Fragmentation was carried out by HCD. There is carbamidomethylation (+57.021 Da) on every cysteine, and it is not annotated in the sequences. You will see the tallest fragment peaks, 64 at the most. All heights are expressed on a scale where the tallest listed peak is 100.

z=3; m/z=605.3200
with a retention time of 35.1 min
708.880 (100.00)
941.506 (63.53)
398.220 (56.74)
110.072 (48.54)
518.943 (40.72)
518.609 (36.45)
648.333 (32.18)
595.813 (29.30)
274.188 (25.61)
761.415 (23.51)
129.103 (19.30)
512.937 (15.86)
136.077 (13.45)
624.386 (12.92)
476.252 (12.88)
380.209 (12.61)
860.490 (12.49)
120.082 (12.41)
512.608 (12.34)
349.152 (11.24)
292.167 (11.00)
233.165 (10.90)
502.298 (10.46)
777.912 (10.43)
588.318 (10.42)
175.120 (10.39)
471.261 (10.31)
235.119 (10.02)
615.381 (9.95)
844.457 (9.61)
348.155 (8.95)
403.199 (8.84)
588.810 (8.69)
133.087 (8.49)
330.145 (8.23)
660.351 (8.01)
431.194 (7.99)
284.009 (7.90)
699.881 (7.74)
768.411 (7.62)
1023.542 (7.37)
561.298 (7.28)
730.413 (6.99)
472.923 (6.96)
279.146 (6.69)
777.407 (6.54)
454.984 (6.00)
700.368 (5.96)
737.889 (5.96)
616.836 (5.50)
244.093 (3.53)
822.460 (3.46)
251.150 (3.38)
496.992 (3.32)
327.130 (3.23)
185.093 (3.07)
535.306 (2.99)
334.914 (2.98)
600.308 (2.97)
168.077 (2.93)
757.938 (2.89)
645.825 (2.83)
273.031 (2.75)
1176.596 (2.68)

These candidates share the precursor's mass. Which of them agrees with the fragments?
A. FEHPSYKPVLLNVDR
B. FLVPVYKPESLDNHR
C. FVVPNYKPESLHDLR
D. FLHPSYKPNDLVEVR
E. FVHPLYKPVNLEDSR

D, peptide FLHPSYKPNDLVEVR. Tally of matched b and y ions: 1 for A, 2 for B, 1 for C, 14 for D and 1 for E.

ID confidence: 90%
Fragment annotation: {"110.072": "immonium H", "120.082": "immonium F", "136.077": "immonium Y", "175.120": "y_1", "185.093": "internal PS", "233.165": "a_2", "235.119": "internal HP", "251.150": "internal LH", "274.188": "y_2", "292.167": "internal YK", "327.130": "internal PND", "330.145": "internal PSY-H2O", "348.155": "internal PSY", "380.209": "b_3-H2O", "398.220": "b_3", "471.261": "y_8 2+", "472.923": "y_12 3+", "476.252": "internal PSYK", "502.298": "y_4", "518.609": "y_13 3+", "518.943": "y_13 3+ isotope", "535.306": "y_9 2+", "615.381": "y_5", "616.836": "y_10 2+", "648.333": "b_11-NH3 2+", "660.351": "y_11 2+", "699.881": "y_12-H2O 2+", "700.368": "y_12-NH3 2+", "708.880": "y_12 2+", "730.413": "y_6", "768.411": "y_13-H2O 2+", "777.407": "y_13 2+", "777.912": "y_13 2+ isotope", "844.457": "y_7", "941.506": "y_8"}